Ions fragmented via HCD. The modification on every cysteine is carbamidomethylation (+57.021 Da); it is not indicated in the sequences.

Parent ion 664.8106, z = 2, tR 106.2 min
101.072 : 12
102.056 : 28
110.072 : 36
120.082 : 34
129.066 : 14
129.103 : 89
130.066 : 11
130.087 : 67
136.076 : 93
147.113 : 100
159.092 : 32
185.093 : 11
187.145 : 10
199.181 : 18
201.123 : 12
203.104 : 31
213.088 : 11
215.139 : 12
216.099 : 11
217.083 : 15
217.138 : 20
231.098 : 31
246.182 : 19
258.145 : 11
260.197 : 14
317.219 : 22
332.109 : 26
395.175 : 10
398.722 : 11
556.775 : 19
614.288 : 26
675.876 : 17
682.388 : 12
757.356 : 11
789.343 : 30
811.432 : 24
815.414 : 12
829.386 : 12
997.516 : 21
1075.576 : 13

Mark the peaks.
ion	m/z
y1+	147.11
y1-H2O+	129.10
y1-NH3+	130.09
Imm-H	110.07
Imm-W	159.09
Imm-E	102.06
y10++	614.29
b3+	332.11
y7+	811.43
y3+	317.22
y8+	997.52
y2+	246.18
y9++	556.78
b2+	217.08
y6+	682.39

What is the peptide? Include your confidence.
TN[+0.9840]DWEDHLAVK (very high, 99%)